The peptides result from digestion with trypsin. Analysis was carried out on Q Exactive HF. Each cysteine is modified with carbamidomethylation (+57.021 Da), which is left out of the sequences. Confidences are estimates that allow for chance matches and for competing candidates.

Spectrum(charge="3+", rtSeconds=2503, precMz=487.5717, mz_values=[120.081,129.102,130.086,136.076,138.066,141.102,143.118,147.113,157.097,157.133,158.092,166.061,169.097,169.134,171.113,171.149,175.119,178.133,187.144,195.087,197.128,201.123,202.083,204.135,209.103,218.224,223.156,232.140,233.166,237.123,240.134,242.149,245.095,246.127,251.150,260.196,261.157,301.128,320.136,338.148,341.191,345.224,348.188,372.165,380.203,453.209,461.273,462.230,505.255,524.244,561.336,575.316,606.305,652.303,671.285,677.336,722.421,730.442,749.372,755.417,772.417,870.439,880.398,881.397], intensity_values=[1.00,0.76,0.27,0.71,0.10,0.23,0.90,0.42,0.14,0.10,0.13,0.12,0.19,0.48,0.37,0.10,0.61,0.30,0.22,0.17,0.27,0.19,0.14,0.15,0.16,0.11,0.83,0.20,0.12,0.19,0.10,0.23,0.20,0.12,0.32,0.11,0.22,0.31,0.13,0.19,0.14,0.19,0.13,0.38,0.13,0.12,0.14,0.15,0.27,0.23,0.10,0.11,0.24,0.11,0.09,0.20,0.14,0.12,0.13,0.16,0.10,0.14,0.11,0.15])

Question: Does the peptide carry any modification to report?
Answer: Yes, it bears oxidation on M5.

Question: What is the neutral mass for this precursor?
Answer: 1459.693 Da, calculated as (m/z − 1.00728) × 3.

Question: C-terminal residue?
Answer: Arginine (R).

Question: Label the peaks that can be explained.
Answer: 158.092 = y1-NH3, 175.119 = y1, 232.140 = y2, 320.136 = b3-H2O, 338.148 = b3, 345.224 = y3, 505.255 = y4, 606.305 = y5, 671.285 = b6, 677.336 = y6, 772.417 = y7-H2O

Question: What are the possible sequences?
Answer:
  EAHVM[+15.9949]SLATCIGR [99%]
Another precursor seems to contribute: YHAFYQQAYDR, 3+, precursor 487.89. Ions: 301.128 = b2, 372.165 = b3, 453.209 = y3, 524.244 = y4, 652.303 = y5